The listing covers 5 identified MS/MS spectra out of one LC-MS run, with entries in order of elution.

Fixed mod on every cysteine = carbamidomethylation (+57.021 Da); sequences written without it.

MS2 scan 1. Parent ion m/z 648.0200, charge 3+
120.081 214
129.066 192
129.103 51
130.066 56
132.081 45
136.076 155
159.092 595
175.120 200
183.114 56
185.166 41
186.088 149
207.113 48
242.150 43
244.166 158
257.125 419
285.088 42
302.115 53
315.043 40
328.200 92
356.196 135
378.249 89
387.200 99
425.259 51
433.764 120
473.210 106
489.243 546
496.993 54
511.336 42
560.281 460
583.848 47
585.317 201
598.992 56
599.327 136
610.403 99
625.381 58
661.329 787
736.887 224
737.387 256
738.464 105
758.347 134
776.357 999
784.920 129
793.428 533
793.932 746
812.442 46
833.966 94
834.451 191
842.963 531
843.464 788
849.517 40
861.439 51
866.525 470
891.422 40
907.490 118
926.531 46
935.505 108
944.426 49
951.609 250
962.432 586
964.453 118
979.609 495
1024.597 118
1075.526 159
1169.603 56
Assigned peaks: 175.120 y1 | 489.243 y4 | 560.281 y5 | 661.329 y6 | 776.357 y7 | 962.432 y8 | 1075.526 y9 | 736.887 y12++ | 793.428 y13++ | 758.347 y7-H2O | 944.426 y8-H2O | 473.210 y8-NH3++ | 784.920 y13-NH3++ | 129.066 internal AG | 186.088 internal GQ | 242.150 internal LQ | 257.125 internal AGQ | 302.115 internal WD | 511.336 internal IRLQ | 159.092 imm. W | 737.387 y12++ 13C | 793.932 y13++ 13C
Leading candidate: (+43.01)-GKKIRLQIWDTAGQER (90%)
Calculated monoisotopic mass: 1941.0544 Da | Error: -8.4 ppm | Measured neutral mass: 1941.038 Da | Order taken from the database: G1-K3, R5-Q7, G13-E15

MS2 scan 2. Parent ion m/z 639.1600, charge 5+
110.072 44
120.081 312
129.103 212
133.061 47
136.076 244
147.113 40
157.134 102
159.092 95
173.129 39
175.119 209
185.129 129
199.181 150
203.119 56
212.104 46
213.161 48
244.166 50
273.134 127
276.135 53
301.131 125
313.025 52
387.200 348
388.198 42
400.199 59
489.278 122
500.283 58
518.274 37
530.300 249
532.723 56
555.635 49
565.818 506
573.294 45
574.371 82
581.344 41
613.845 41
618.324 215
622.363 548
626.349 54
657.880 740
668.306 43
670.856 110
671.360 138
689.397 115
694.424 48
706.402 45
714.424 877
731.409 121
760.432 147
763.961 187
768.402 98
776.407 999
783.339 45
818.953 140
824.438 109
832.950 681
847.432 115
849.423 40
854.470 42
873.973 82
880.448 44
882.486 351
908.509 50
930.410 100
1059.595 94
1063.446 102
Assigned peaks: 175.119 y1 | 574.371 y5 | 689.397 y6 | 760.432 y7 | 1059.595 y10 | 530.300 y10++ | 565.818 y11++ | 622.363 y12++ | 657.880 y13++ | 714.424 y14++ | 763.961 y15++ | 301.131 b2 | 400.199 b3 | 670.856 b11++ | 776.407 b13++ | 832.950 b14++ | 555.635 b14+++ | 882.486 b15++ | 626.349 b16+++ | 613.845 y12-NH3++ | 824.438 b14-NH3++ | 873.973 b15-NH3++ | 273.134 a2 | 157.134 internal IA-CO | 185.129 internal IA | 212.104 internal PN | 213.161 internal IV | 159.092 imm. W | 671.360 b11++ 13C
Leading candidate: NWVKELQRQASPNIVIALAGNKADLASKR as its M+1 isotope (90%)
Calculated monoisotopic mass: 3189.7735 Da | Measured neutral mass: 3190.764 Da (M+1 peak) | Order taken from the database: N1-W2, K4-S11, P12-N13, G20-K22, L25-K28

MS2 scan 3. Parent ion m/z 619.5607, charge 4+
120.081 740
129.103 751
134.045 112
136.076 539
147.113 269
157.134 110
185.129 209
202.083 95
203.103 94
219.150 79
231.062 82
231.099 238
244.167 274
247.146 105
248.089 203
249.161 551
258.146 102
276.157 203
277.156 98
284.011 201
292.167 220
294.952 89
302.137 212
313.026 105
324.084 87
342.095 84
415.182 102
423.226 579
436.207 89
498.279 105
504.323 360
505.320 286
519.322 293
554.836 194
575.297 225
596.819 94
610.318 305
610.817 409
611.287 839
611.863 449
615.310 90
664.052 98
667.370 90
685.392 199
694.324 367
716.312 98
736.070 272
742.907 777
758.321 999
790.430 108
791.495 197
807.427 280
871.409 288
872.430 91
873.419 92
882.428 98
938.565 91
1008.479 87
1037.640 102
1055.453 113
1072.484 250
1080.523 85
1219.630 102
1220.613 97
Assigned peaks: 147.113 y1 | 276.157 y2 | 423.226 y3 | 611.287 y5 | 758.321 y6 | 871.409 y7 | 436.207 y7++ | 1072.484 y9 | 277.156 b2 | 504.323 b4 | 1219.630 b11 | 610.318 b11++ | 129.103 y1-H2O | 258.146 y2-H2O | 694.324 y6-CH4SO | 1055.453 y9-NH3 | 249.161 a2 | 615.310 prec-NH3++++ | 157.134 internal AL-CO | 185.129 internal AL | 202.083 internal SN | 203.103 internal TE-CO | 231.099 internal TE | 292.167 internal YK | 302.137 internal TEA | 415.182 internal PSTE | 120.081 imm. F | 136.076 imm. Y | 610.817 b11++ 13C
Leading candidate: IYKVPSTETEALASNLM(+15.99)GMFEK (90%)
Calculated monoisotopic mass: 2474.2073 Da | Error: +2.6 ppm | Measured neutral mass: 2474.214 Da | Order taken from the database: I1-Y2, K3-V4, P5-A11, L12-A13, S14-N15, G18-M19

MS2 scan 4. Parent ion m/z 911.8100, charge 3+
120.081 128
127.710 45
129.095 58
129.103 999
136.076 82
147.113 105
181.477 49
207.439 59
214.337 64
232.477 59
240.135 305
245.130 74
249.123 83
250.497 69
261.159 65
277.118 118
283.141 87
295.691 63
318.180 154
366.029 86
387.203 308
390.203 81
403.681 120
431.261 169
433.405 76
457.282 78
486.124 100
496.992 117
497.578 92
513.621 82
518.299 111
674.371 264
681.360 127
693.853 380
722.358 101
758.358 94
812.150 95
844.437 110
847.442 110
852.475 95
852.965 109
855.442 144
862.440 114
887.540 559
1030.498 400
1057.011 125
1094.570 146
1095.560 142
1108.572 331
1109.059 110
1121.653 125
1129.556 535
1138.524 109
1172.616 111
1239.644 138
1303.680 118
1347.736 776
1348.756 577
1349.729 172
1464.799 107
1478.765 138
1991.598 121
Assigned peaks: 147.113 y1 | 261.159 y2 | 318.180 y3 | 431.261 y4 | 887.540 y8 | 1121.653 y10 | 1347.736 y12 | 674.371 y12++ | 852.475 y15++ | 1108.572 y19++ | 518.299 b4 | 681.360 b5 | 844.437 b6 | 1030.498 b8 | 1129.556 b9 | 693.853 b11++ | 1095.560 b18++ | 129.103 y1-H2O | 240.135 b2-H2O | 387.203 b3-H2O | 1239.644 b10-H2O | 245.130 internal FP | 249.123 internal EF-CO | 277.118 internal EF | 390.203 internal EFI | 457.282 internal PFVI | 120.081 imm. F | 136.076 imm. Y
Leading candidate: KEFIYYADVKEPESFPFVILGNK (99%)
Calculated monoisotopic mass: 2732.4102 Da | Error: -0.7 ppm | Measured neutral mass: 2732.408 Da | Order taken from the database: K1-I4, A7-D8, K10-E11, P12-E13, S14-F15, P16-V18

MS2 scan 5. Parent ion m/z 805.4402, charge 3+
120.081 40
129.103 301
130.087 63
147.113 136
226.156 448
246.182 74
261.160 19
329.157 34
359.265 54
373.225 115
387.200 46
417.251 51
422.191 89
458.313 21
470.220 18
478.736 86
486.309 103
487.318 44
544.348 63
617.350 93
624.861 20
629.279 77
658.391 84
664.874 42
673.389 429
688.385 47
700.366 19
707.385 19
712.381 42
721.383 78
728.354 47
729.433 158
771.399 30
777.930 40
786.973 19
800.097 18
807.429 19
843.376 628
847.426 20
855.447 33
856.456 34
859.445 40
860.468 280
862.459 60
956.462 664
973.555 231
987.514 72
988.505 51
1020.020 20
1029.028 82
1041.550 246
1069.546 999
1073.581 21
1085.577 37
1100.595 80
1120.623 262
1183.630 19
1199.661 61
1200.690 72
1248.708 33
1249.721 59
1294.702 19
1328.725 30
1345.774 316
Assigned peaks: 147.113 y1 | 246.182 y2 | 359.265 y3 | 487.318 y4 | 544.348 y5 | 658.391 y6 | 729.433 y7 | 860.468 y8 | 973.555 y9 | 1120.623 y10 | 1248.708 y11 | 624.861 y11++ | 1345.774 y12 | 673.389 y12++ | 329.157 b3 | 629.279 b5 | 728.354 b6 | 843.376 b7 | 422.191 b7++ | 956.462 b8 | 478.736 b8++ | 1069.546 b9 | 1294.702 b11 | 721.383 b12++ | 777.930 b13++ | 129.103 y1-H2O | 130.087 y1-NH3 | 1328.725 y12-NH3 | 664.874 y12-NH3++ | 470.220 b8-NH3++ | 712.381 b12-H2O++ | 1020.020 b18-NH3++ | 1041.550 a9 | 226.156 internal PK | 261.160 internal FL | 373.225 internal PKF | 486.309 internal IPKF | 617.350 internal PKFLM | 688.385 internal PKFLMA | 120.081 imm. F
Leading candidate: GRDWNVDLIPKFLMANGQLVK (99%)
Calculated monoisotopic mass: 2413.2940 Da | Error: +2.0 ppm | Measured neutral mass: 2413.299 Da | Order taken from the database: G1-D3, W4-N5

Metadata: organism=Homo sapiens. For digestion, trypsin was used. Fragment ions were generated by HCD.